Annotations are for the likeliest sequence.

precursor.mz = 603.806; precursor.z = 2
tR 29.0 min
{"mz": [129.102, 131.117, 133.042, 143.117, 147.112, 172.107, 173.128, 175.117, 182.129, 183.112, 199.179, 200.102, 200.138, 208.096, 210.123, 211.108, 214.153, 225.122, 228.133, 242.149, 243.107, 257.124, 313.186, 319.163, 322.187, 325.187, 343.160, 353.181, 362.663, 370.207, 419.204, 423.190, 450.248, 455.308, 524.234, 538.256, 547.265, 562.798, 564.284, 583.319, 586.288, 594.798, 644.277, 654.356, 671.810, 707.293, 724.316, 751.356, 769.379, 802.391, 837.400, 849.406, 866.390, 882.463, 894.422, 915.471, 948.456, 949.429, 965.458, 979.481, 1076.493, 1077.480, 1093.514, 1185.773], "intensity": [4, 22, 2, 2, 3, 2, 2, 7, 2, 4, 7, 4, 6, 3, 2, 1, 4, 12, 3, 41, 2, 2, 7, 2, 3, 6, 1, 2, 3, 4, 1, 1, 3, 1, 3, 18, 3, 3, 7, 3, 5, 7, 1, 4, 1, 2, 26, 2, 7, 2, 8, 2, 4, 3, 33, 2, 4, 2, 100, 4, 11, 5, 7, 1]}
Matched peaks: 175.117 [y(1)], 322.187 [y(2)], 450.248 [y(3)], 564.284 [y(4)], 724.316 [y(5)], 362.663 [y(5)++], 837.400 [y(6)], 419.204 [y(6)++], 894.422 [y(7)], 965.458 [y(8)], 1093.514 [y(9)], 547.265 [y(9)++], 242.149 [b(2)], 313.186 [b(3)], 370.207 [b(4)], 707.293 [y(5)-NH3], 1076.493 [y(9)-NH3], 225.122 [b(2)-NH3], 353.181 [b(4)-NH3], 214.153 [a(2)], 594.798 [p-H2O++], 172.107 [int(QA-CO)], 200.102 [int(QA)], 243.107 [int(NQ)], 257.124 [int(QAG)], 133.042 [immonium C(cam)]
Top candidate: IQAGIC[+57.0215]NQFR - very high
Chemical formula: C51H83N17O15S
Bond coverage: 9 of 9
Protein: Aspartate--tRNA ligase, cytoplasmic (dars-1, Q03577)
Location: 228-237
Protein's organism: Caenorhabditis elegans
Neutral mass: 1205.597 Da

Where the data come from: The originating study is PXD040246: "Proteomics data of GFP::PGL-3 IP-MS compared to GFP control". Sample species: Caenorhabditis elegans. Sample details: material: embryos; treatment: heat stress (26 °C); extract: GFP-Trap immunoprecipitation. Enzymatic digestion was performed using trypsin. Setup: Orbitrap Exploris 480, HCD.